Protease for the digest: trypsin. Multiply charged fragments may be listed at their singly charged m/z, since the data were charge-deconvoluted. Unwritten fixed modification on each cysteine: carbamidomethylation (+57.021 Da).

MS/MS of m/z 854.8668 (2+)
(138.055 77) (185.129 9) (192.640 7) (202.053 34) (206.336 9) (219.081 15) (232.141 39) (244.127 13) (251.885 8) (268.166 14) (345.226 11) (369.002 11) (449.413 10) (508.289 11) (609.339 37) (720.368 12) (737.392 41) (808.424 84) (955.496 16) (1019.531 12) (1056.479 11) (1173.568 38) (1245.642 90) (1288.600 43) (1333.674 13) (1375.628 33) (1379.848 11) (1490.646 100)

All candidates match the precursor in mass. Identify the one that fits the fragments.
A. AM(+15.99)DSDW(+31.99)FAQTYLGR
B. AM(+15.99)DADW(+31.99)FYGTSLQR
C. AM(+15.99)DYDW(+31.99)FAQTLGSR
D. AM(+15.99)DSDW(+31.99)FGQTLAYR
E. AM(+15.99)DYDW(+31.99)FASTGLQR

A
The number of matched b and y ions is 12 for A, 3 for B, 3 for C, 7 for D and 3 for E.

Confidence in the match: 0.90
Peak annotations:
| m/z | ion |
|---|---|
| 232.14 | y(2) |
| 345.23 | y(3) |
| 508.29 | y(4) |
| 609.34 | y(5) |
| 737.39 | y(6) |
| 808.42 | y(7) |
| 955.50 | y(8) |
| 1173.57 | y(9) |
| 1288.60 | y(10) |
| 1375.63 | y(11) |
| 1490.65 | y(12) |
| 219.08 | b(2) |
| 720.37 | y(6)-NH3 |